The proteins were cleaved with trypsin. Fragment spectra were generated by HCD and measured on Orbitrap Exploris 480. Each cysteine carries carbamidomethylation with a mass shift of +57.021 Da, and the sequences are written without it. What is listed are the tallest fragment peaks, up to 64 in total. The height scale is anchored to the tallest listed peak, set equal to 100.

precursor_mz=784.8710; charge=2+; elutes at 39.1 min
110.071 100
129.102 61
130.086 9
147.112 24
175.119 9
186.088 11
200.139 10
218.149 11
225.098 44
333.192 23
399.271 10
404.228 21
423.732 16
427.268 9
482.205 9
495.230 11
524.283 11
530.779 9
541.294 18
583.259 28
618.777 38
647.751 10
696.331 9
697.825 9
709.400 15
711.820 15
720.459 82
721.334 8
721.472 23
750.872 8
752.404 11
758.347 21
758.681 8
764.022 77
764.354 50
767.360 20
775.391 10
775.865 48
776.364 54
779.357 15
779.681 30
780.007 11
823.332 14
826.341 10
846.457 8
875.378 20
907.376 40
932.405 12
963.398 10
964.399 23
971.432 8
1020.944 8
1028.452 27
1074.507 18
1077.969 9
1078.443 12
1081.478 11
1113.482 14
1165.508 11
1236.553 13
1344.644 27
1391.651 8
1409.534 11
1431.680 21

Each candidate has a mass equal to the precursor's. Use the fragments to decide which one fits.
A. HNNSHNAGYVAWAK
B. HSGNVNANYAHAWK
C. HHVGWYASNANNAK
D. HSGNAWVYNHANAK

B fits best.

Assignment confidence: confident
Ion assignments:
147.11	y1
333.19	y2
404.23	y3
775.39	y6
1074.51	y9
1344.64	y12
1431.68	y13
225.10	b2
495.23	b5
1028.45	b10
1165.51	b11
583.26	b11^2
1236.55	b12
618.78	b12^2
711.82	b13^2
129.10	y1-H2O
130.09	y1-NH3
775.87	precursor-H2O^2
776.36	precursor-NH3^2
186.09	int. NA
110.07	imm H
Probably co-isolated: KANINPAHVDSEDHMESNM[Oxidation]AK, charge 3, m/z 785.35; its peaks: b2 200.14, y2 218.15, b4 427.27, b7 709.40, y7 826.34, b8 846.46, y8 963.40, b13 1391.65, y12 1409.53